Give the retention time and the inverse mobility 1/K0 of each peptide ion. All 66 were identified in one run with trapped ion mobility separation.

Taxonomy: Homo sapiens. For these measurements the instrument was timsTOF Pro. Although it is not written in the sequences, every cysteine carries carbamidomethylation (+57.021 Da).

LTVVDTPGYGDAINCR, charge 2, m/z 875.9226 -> 1/K0 1.092, RT 54.5 min
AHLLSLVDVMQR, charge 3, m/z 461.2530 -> 1/K0 0.783, RT 66.6 min
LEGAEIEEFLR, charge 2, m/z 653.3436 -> 1/K0 0.969, RT 72.2 min
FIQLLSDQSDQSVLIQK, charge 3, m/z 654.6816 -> 1/K0 0.934, RT 75.1 min
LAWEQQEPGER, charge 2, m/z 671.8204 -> 1/K0 0.929, RT 37.8 min
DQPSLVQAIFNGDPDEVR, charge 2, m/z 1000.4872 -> 1/K0 1.167, RT 87.9 min
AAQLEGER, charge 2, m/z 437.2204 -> 1/K0 0.813, RT 10.9 min
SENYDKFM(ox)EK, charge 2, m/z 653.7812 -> 1/K0 0.935, RT 22.2 min
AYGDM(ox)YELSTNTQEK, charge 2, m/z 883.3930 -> 1/K0 1.082, RT 38.6 min
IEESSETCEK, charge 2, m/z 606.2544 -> 1/K0 0.887, RT 13.5 min
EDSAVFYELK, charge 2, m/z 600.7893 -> 1/K0 0.915, RT 55.3 min
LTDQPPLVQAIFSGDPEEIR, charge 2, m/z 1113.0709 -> 1/K0 1.232, RT 93.9 min
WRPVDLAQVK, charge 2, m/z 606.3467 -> 1/K0 0.952, RT 48.1 min
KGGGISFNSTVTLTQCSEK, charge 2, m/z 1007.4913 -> 1/K0 1.167, RT 47.7 min
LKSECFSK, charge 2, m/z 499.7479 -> 1/K0 0.859, RT 13.3 min
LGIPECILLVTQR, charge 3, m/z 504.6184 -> 1/K0 0.791, RT 84.1 min
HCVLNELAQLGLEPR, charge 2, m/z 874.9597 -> 1/K0 1.119, RT 72.7 min
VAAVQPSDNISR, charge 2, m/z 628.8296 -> 1/K0 0.930, RT 30.3 min
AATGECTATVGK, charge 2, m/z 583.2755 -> 1/K0 0.889, RT 16.5 min
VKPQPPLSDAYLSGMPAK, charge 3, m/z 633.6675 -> 1/K0 0.855, RT 54.4 min
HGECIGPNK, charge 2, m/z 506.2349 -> 1/K0 0.815, RT 2.0 min
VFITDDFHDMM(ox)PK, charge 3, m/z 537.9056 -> 1/K0 0.825, RT 57.7 min
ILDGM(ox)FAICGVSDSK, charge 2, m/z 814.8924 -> 1/K0 1.075, RT 63.4 min
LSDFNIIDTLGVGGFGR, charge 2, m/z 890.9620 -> 1/K0 1.099, RT 97.1 min
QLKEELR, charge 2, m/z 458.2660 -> 1/K0 0.846, RT 16.1 min
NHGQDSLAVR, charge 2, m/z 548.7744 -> 1/K0 0.879, RT 14.7 min
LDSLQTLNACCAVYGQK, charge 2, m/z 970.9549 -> 1/K0 1.144, RT 57.4 min
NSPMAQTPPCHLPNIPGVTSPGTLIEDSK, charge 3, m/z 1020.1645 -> 1/K0 1.059, RT 76.3 min
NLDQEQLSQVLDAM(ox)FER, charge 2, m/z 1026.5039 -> 1/K0 1.169, RT 78.5 min
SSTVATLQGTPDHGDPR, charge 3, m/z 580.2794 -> 1/K0 0.853, RT 30.1 min
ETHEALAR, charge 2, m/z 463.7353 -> 1/K0 0.817, RT 1.4 min
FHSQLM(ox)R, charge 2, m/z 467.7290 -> 1/K0 0.829, RT 14.1 min
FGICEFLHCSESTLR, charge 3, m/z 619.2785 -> 1/K0 0.838, RT 73.6 min
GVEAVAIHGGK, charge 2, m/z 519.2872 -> 1/K0 0.889, RT 23.0 min
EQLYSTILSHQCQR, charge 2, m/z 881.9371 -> 1/K0 1.112, RT 45.6 min
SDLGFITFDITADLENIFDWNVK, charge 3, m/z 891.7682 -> 1/K0 1.048, RT 114.6 min
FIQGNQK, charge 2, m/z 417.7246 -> 1/K0 0.777, RT 6.4 min
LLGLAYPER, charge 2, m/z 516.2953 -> 1/K0 0.877, RT 56.6 min
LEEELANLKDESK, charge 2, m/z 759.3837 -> 1/K0 1.067, RT 39.0 min
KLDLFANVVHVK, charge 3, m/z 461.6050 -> 1/K0 0.805, RT 55.9 min
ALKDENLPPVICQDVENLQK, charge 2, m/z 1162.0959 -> 1/K0 1.276, RT 67.6 min
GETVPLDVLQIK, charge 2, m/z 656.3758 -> 1/K0 0.980, RT 74.0 min
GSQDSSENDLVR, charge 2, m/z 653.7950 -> 1/K0 0.940, RT 24.2 min
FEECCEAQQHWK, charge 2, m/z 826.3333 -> 1/K0 1.094, RT 29.7 min
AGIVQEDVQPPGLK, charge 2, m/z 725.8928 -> 1/K0 1.012, RT 52.1 min
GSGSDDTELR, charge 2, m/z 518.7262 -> 1/K0 0.835, RT 14.6 min
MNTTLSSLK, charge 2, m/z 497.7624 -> 1/K0 0.858, RT 35.8 min
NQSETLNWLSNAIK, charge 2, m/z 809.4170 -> 1/K0 1.065, RT 74.3 min
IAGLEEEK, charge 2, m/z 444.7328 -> 1/K0 0.810, RT 27.0 min
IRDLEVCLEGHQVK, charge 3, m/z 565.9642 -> 1/K0 0.867, RT 40.8 min
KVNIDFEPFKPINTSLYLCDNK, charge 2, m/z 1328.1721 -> 1/K0 1.364, RT 76.8 min
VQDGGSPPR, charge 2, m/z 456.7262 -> 1/K0 0.785, RT 4.8 min
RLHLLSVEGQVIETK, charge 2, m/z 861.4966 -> 1/K0 1.151, RT 49.4 min
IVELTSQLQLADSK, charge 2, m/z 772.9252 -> 1/K0 1.051, RT 61.9 min
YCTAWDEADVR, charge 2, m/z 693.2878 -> 1/K0 0.977, RT 44.9 min
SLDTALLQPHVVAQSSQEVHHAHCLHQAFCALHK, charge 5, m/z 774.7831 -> 1/K0 0.982, RT 53.1 min
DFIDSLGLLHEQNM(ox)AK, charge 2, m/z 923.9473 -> 1/K0 1.194, RT 74.5 min
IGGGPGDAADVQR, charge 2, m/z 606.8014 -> 1/K0 0.900, RT 27.2 min
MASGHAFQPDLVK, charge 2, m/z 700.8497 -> 1/K0 1.016, RT 38.2 min
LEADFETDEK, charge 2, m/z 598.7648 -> 1/K0 0.922, RT 36.6 min
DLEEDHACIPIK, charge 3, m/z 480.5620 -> 1/K0 0.825, RT 44.9 min
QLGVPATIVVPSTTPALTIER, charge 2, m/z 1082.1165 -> 1/K0 1.241, RT 84.4 min
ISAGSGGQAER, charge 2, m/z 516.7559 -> 1/K0 0.818, RT 10.6 min
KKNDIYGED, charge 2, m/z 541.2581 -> 1/K0 0.854, RT 9.7 min
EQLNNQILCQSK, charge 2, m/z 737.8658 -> 1/K0 1.010, RT 38.5 min
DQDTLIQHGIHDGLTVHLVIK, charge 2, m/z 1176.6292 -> 1/K0 1.332, RT 67.4 min